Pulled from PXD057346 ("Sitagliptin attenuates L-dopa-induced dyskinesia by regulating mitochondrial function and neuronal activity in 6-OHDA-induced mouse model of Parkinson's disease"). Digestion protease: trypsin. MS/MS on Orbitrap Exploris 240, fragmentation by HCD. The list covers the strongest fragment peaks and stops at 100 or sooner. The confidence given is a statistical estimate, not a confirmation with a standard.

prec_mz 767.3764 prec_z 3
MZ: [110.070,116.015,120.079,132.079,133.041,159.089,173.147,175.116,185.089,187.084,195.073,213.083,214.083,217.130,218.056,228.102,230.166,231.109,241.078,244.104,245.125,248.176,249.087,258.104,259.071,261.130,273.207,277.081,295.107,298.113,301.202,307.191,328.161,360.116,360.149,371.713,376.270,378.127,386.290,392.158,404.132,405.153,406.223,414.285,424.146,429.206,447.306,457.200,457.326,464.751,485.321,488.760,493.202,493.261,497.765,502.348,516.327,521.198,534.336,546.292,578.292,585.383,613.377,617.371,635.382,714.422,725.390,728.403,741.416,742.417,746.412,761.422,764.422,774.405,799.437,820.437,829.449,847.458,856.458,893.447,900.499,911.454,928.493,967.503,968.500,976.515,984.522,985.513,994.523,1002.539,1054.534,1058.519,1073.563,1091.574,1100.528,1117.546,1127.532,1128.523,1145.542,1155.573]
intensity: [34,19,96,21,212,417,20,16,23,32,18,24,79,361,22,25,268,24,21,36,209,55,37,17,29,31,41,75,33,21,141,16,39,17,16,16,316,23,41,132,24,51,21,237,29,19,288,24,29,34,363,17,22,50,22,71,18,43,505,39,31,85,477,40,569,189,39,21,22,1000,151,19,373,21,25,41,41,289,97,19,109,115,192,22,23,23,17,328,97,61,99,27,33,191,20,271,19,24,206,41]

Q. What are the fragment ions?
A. b5 = 742.417; y4 = 635.382; y3 = 534.336; b4 = 613.377; W immonium = 159.089; y5 = 764.422; b3 = 485.321; int. PF-CO = 217.130; b7 = 985.513; y1 = 376.270; y6-CH4SO = 847.458; y2 = 447.306; a8 = 1117.546; tag ion = 230.166; b2 = 414.285; C(cam) immonium = 133.041; int. PF = 245.125; b8 = 1145.542; b6 = 928.493; y8-CH4SO = 1091.574; a5 = 714.422; y5-H2O = 746.412; b1 = 301.202; int. PFM[Oxidation] = 392.158; y6 = 911.454; a6 = 900.499; y7-CH4SO = 994.523; F immonium = 120.079; a4 = 585.383; int. M[Oxidation]E = 277.081; int. C[Carbamidomethyl]PF = 405.153; int. PFM[Oxidation]E = 521.198; a2 = 386.290; y8 = 1155.573; a1 = 273.207; y4-H2O = 617.371; b5-NH3 = 725.390; y8-CH4SO++ = 546.292; int. M[Oxidation]E-CO = 249.087; int. WG = 244.104; int. FM[Oxidation] = 295.107; y8++ = 578.292; int. FM[Oxidation]E = 424.146; a3 = 457.326; int. M[Oxidation]E-H2O = 259.071; y7 = 1058.519; b8-NH3 = 1128.523; int. WGC[Carbamidomethyl] = 404.132; int. M[Oxidation]ET = 378.127; b7-H2O isotope = 968.500; int. GC[Carbamidomethyl] = 218.056; b7-H2O = 967.503; b8-H2O = 1127.532; y6-H2O = 893.447; y3-H2O = 516.327; int. QE = 258.104; int. M[Oxidation]ET-H2O = 360.116

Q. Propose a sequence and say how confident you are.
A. [TMT6plex]-ALAQEWGC[Carbamidomethyl]PFM[Oxidation]ETSAK[TMT6plex]
Match probability: 99%

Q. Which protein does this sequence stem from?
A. Ras-related protein Rap-2c (Rap2c, Q8BU31), residues 133 to 148.

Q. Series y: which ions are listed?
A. y1, y2, y3, y4, y5, y6, y7 and y8.

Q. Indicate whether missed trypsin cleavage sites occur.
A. No, none.

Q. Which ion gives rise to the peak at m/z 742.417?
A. The signal at m/z 742.417 corresponds to b5, namely the first 5 residues (ALAQE), charge 1+.